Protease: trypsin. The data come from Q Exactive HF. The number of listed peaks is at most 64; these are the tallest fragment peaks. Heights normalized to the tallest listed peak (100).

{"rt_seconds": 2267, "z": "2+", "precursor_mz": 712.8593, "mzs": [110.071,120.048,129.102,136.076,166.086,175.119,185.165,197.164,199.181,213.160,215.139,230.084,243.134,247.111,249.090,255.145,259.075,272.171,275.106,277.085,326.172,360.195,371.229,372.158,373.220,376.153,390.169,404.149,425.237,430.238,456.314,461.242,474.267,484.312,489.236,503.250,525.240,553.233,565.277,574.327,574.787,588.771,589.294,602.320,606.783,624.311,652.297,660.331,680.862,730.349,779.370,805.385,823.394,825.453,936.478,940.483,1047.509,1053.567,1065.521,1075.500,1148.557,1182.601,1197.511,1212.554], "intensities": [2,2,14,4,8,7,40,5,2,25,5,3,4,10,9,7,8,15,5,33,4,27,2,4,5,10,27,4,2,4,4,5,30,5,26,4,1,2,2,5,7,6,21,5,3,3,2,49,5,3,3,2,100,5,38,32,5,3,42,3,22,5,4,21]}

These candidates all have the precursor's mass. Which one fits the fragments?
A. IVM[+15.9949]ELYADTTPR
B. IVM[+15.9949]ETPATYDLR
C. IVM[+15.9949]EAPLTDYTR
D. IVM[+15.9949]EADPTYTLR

IVM[+15.9949]ELYADTTPR, choice A. The matched b and y ions number 15 for A, 8 for B, 8 for C and 8 for D.

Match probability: 0.99
Peak labels: 175.119 y1, 272.171 y2, 373.220 y3, 474.267 y4, 589.294 y5, 660.331 y6, 823.394 y7, 936.478 y8, 1065.521 y9, 1212.554 y10, 606.783 y10^2, 213.160 b2, 360.195 b3, 489.236 b4, 602.320 b5, 255.145 y2-NH3, 805.385 y7-H2O, 1047.509 y9-H2O, 1148.557 y10-CH4SO, 425.237 b4-CH4SO, 185.165 a2, 461.242 a4, 574.327 a5, 680.862 p-CH4SO^2, 215.139 internal-EL-CO, 243.134 internal-EL, 247.111 internal-VM[+15.9949], 249.090 internal-M[+15.9949]E-CO, 259.075 internal-M[+15.9949]E-H2O, 277.085 internal-M[+15.9949]E, 372.158 internal-M[+15.9949]EL-H2O, 376.153 internal-VM[+15.9949]E, 390.169 internal-M[+15.9949]EL, 553.233 internal-M[+15.9949]ELY, 136.076 imm(Y)